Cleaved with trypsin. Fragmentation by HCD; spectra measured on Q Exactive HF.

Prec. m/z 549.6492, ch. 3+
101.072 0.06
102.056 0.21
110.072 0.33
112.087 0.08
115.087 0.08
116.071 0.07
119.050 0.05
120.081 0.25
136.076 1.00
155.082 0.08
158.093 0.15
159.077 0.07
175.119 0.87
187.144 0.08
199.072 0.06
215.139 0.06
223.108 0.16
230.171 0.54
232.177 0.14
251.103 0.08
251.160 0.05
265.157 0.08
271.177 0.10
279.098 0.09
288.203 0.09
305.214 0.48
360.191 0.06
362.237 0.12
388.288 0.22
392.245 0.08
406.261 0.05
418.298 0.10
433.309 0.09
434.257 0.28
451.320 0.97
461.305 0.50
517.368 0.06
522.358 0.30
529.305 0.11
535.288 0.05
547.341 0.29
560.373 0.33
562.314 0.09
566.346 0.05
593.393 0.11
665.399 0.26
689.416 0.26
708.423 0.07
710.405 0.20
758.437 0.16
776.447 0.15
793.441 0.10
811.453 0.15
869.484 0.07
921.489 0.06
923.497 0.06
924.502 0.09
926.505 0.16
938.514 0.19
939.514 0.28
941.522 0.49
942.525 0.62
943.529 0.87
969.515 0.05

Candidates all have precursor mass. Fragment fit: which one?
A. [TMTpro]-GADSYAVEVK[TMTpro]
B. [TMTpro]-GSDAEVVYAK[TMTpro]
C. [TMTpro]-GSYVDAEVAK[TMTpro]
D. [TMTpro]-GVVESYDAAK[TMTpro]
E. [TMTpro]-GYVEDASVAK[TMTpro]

Candidate D: [TMTpro]-GVVESYDAAK[TMTpro]. The counts of b and y ions that match are 2 for A, 3 for B, 3 for C, 10 for D and 3 for E.

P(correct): 99%
What each peak is: 102.056: imm. E, 136.076: imm. Y, 305.214: whole tag, 362.237: b1, 433.309: a2, 451.320: y1, 461.305: b2, 522.358: y2, 560.373: b3, 593.393: y3, 689.416: b4, 708.423: y4, 758.437: b5-H2O, 776.447: b5, 939.514: b6